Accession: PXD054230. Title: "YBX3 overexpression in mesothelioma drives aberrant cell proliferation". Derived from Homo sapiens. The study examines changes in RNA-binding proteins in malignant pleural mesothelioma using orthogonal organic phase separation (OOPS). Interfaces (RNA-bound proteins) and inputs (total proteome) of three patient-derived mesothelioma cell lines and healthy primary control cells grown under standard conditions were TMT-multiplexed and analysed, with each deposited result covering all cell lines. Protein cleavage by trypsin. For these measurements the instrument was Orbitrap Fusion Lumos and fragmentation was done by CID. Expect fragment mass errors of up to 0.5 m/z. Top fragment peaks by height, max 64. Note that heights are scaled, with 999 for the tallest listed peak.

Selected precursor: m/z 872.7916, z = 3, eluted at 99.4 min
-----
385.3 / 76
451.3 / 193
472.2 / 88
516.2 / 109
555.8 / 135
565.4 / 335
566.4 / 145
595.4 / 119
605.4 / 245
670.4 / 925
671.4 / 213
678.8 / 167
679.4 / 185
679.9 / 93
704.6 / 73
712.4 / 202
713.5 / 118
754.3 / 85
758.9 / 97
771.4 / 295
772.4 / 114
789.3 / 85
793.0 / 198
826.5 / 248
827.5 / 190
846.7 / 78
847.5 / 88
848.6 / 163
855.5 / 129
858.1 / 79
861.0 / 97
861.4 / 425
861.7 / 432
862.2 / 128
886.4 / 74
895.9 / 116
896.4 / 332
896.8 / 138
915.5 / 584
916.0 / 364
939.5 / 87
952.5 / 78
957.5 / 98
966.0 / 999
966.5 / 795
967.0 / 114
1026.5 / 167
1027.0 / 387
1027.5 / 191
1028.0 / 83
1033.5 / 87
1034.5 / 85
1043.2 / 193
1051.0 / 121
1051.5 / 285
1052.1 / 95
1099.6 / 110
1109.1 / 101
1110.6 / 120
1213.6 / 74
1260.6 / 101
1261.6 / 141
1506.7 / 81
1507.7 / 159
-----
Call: VEGTEPTTAFNLFVGNLNFNK(tmtpro)
P(correct): 0.99
Lower-ranked matches: none in contention
PTMs: a TMTpro tag on K21; Chemical formula: C113[13C]7H183N27[15N]2O36; Monoisotopic mass: 2615.3556 Da; Mass error: -1.0 ppm; Matched intensity: 26%; Backbone bonds with an ion: 12 of 20; Organism: Homo sapiens
Peak labels:
-----
385.3 / 76 "n/a"
451.3 / 193 "y1"
472.2 / 88 "n/a"
516.2 / 109 "b5"
555.8 / 135 "y7++"
565.4 / 335 "y2"
566.4 / 145 "y2 13C"
595.4 / 119 "n/a"
605.4 / 245 "y8++"
670.4 / 925 "n/a"
671.4 / 213 "n/a"
678.8 / 167 "n/a"
679.4 / 185 "n/a"
679.9 / 93 "n/a"
704.6 / 73 "b13++"
712.4 / 202 "y3"
713.5 / 118 "y3 13C"
754.3 / 85 "b14++"
758.9 / 97 "n/a"
771.4 / 295 "n/a"
772.4 / 114 "n/a"
789.3 / 85 "n/a"
793.0 / 198 "n/a"
826.5 / 248 "y4"
827.5 / 190 "n/a"
846.7 / 78 "n/a"
847.5 / 88 "n/a"
848.6 / 163 "n/a"
855.5 / 129 "n/a"
858.1 / 79 "n/a"
861.0 / 97 "n/a"
861.4 / 425 "n/a"
861.7 / 432 "n/a"
862.2 / 128 "n/a"
886.4 / 74 "b9"
895.9 / 116 "n/a"
896.4 / 332 "b17++"
896.8 / 138 "n/a"
915.5 / 584 "n/a"
916.0 / 364 "n/a"
939.5 / 87 "y5"
952.5 / 78 "y14++"
957.5 / 98 "n/a"
966.0 / 999 "n/a"
966.5 / 795 "n/a"
967.0 / 114 "n/a"
1026.5 / 167 "b19++"
1027.0 / 387 "n/a"
1027.5 / 191 "n/a"
1028.0 / 83 "n/a"
1033.5 / 87 "b10"
1034.5 / 85 "n/a"
1043.2 / 193 "n/a"
1051.0 / 121 "n/a"
1051.5 / 285 "y16++"
1052.1 / 95 "n/a"
1099.6 / 110 "n/a"
1109.1 / 101 "n/a"
1110.6 / 120 "y7"
1213.6 / 74 "n/a"
1260.6 / 101 "b12"
1261.6 / 141 "n/a"
1506.7 / 81 "b14"
1507.7 / 159 "n/a"
-----